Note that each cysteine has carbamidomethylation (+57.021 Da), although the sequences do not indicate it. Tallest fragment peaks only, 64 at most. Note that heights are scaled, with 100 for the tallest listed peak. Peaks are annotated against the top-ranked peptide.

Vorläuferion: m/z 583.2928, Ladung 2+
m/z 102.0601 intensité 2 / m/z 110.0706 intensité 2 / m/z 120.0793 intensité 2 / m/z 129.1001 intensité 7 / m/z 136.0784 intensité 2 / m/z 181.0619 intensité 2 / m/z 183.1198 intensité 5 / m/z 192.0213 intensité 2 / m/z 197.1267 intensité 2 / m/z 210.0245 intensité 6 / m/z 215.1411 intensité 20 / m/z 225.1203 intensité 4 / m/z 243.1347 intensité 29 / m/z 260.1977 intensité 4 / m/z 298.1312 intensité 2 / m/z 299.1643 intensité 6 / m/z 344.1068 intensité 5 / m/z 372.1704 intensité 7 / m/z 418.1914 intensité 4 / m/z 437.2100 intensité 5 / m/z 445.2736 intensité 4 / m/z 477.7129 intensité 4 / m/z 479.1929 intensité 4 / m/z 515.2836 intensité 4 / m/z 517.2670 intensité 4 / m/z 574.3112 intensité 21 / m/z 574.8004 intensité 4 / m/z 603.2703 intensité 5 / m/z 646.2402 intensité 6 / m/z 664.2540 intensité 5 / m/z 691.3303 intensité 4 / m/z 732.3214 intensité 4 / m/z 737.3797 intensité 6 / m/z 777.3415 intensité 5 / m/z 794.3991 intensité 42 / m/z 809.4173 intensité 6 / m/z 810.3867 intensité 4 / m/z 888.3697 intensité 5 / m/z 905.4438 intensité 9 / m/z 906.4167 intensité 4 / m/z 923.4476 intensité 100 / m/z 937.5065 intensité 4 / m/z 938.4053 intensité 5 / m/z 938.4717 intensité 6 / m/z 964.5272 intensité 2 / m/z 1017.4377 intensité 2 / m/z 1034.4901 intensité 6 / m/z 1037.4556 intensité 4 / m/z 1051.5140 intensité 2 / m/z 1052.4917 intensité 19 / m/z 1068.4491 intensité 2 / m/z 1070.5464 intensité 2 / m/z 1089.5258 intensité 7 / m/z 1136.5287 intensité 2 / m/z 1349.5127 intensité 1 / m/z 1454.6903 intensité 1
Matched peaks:
- y1-H2O, 129.10
- imm Y, 136.08
- a2, 215.14
- b2-H2O, 225.12
- b2, 243.13
- y2, 260.20
- b3, 372.17
- y4, 445.27
- y5, 574.31
- y6, 737.38
- y7, 794.40
- b8-H2O, 888.37
- y8-H2O, 905.44
- y8-NH3, 906.42
- y8, 923.45
- y9-H2O, 1034.49
- y9, 1052.49
Matches:
#1 LEEGYENAIK (prob. 99%)
Modifications: none
Backbone bonds with an ion: 7 of 9
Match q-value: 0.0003
Neutral mass: 1164.571 Da

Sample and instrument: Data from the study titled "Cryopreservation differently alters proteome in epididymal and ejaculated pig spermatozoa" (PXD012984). Source species: Sus scrofa domesticus. Protease for the digest: trypsin. The mass spectrometer was TripleTOF 5600.